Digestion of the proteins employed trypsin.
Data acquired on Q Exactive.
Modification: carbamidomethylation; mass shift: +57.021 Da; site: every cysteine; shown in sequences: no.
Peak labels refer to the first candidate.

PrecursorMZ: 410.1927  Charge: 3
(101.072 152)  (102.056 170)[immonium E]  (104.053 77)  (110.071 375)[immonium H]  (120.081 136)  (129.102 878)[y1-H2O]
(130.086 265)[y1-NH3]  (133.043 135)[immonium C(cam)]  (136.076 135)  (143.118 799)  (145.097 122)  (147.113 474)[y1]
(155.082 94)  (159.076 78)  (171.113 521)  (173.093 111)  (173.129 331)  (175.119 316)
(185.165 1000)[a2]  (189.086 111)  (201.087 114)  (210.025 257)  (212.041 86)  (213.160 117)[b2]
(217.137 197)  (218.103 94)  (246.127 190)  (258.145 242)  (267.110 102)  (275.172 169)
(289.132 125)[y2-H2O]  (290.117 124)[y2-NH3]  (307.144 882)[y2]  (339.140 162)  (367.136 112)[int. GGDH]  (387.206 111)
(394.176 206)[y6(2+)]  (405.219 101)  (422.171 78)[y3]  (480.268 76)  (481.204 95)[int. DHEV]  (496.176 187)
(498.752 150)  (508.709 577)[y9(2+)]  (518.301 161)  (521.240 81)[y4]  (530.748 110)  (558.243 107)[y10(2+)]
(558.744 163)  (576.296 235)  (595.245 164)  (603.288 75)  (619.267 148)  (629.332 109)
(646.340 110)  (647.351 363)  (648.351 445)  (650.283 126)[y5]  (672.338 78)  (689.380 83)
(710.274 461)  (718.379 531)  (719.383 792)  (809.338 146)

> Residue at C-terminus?
Lysine (K).

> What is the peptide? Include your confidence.
#1 LVGGDHEVDCK (99%)

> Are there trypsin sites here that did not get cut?
No missed sites.

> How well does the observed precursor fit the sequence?
Referenced to the computed m/z of 410.1924, the error is +0.7 ppm.

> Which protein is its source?
PhnA family protein (C7S16_3300, A0AAW9CXT3, Burkholderia thailandensis), residues 88 to 98.

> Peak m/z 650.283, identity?
What appears at m/z 650.283 is y5, namely the last 5 residues (EVDCK), charge 1+.